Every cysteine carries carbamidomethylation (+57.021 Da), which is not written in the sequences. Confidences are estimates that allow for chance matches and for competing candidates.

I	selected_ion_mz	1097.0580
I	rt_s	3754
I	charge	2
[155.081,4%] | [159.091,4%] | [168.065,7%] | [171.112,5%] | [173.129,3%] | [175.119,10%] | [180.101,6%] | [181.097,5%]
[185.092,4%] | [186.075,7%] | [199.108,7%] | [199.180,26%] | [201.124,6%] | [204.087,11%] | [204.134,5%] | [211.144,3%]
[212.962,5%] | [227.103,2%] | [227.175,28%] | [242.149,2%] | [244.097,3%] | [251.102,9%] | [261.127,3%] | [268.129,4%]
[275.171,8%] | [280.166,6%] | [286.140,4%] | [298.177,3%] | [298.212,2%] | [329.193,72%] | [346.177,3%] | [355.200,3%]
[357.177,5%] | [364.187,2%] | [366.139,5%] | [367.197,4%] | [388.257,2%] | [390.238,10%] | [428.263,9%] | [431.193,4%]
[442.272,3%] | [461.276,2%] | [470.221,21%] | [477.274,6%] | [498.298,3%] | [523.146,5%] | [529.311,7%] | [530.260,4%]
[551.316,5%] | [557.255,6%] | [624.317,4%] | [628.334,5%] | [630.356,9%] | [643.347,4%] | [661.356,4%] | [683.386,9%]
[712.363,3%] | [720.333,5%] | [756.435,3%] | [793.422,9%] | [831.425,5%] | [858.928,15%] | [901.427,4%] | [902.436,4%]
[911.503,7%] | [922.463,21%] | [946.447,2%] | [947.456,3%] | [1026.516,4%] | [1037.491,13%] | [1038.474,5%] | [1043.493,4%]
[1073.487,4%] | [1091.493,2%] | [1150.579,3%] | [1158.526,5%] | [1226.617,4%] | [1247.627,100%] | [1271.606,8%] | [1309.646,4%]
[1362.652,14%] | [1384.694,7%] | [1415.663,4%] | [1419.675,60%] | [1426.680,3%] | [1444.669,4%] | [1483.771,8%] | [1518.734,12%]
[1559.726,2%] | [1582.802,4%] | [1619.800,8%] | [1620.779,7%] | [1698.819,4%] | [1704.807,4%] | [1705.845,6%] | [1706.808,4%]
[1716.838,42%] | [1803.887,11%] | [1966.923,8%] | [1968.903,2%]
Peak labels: 175.119 y1 | 329.193 y3 | 428.263 y4 | 529.311 y5 | 630.356 y6 | 793.422 y7 | 922.463 y8 | 1037.491 y9 | 1150.579 y10 | 1247.627 y11 | 624.317 y11 2+ | 1362.652 y12 | 1419.675 y13 | 1518.734 y14 | 1619.800 y15 | 1716.838 y16 | 858.928 y16 2+ | 1803.887 y17 | 902.436 y17 2+ | 1966.923 y18 | 227.175 b2 | 390.238 b3 | 477.274 b4 | 1698.819 y16-H2O | 756.435 b7-H2O | 199.180 a2 | 155.081 PG internal | 171.112 PT-CO internal | 173.129 TV-CO internal | 181.097 PT-H2O internal | 185.092 SP internal | 199.108 PT internal | 201.124 TV internal | 211.144 PI internal | 251.102 YS internal | 268.129 SPT-H2O internal | 280.166 PTV-H2O internal | 286.140 SPT internal | 298.177 PTV internal | 346.177 IYS-H2O internal | 355.200 PTVG internal | 364.187 IYS internal | 470.221 PTVGD internal
Candidate sequences:
  IIYSPTVGDPIDEYTTVPGR | 0.99
Molecular formula: C99H153N23O33 | Explained intensity: 70% | Taxon: Homo sapiens | Order not shown by the fragments: P18-G19

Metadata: The sample was sourced from Homo sapiens. Sample conditions: material: dermis (de-epithelialized skin); extract: 0.5 M sodium chloride (loosely bound ECM fraction). The protein sample was treated with trypsin for digestion. MS instrument: Q Exactive.